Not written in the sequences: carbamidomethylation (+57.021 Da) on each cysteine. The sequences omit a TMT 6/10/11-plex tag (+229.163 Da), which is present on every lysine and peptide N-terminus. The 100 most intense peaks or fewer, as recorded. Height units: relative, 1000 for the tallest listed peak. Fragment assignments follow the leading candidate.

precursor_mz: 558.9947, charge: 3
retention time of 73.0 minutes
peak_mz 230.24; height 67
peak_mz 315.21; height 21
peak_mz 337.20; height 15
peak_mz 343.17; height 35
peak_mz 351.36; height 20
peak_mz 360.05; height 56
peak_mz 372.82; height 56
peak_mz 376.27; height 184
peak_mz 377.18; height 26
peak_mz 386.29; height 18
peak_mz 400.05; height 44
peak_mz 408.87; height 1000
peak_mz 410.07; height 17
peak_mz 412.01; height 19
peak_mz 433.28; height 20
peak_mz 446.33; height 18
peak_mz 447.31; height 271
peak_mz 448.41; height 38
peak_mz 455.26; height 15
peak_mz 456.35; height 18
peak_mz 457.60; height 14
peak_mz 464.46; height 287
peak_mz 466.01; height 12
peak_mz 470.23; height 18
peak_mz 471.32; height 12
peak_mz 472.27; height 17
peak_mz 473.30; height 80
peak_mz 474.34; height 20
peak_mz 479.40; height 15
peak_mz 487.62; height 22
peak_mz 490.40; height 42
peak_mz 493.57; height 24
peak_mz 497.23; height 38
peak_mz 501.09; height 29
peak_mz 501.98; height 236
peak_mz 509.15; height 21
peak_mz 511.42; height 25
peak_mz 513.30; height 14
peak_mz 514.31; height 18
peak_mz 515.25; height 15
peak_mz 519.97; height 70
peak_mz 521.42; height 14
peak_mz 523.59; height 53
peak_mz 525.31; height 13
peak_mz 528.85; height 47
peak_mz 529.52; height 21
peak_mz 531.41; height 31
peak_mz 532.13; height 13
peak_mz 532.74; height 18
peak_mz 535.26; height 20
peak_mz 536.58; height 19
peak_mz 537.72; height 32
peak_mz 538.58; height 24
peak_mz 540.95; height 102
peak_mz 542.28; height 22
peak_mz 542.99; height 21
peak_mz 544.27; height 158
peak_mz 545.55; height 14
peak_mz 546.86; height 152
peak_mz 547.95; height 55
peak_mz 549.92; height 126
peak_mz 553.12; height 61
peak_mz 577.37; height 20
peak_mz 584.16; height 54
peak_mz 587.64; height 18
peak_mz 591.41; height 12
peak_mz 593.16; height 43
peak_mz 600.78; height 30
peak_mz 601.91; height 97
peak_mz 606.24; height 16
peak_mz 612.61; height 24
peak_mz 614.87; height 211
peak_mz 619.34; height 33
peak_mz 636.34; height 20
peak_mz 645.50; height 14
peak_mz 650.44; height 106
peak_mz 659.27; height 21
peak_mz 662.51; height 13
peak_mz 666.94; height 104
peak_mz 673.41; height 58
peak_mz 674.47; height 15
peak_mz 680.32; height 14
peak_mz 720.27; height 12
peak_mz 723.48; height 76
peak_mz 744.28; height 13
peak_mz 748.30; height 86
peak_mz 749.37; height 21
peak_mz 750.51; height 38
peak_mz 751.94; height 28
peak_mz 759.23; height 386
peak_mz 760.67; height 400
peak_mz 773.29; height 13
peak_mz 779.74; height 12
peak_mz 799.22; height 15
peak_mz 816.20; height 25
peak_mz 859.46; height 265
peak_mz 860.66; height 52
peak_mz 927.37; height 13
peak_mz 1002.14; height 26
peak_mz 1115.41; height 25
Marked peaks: 408.87 b5++, 447.31 y2, 859.46 y5, 501.98 b6++, 614.87 b8++, 376.27 y1, 650.44 b9++, 673.41 y4, 860.66 y5 isotope, 448.41 y2 isotope, 531.41 y7++, 377.18 y1 isotope, 1115.41 b7, 674.47 y4 isotope
Putative IDs:
1) RNNSDWLLAK (99%)
Calculated mass: 1673.9619 Da; Share of listed intensity explained: 39%; Cleavages seen: 6 of 9; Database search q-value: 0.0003; Organism: Homo sapiens; Neutral mass: 1673.962 Da

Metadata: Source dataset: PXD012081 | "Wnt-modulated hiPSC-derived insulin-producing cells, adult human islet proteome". The sample originates from Homo sapiens. Recorded for this sample: run type: fraction series; material: hiPSC-derived pancreatic endocrine cells and adult pancreatic islets (mixed in TMT pool); extract: basic pH reversed-phase peptide fraction. Proteins were digested with trypsin. Run on Orbitrap Fusion, fragmented with CID. MS2 resolution: low (0.5 m/z tolerance).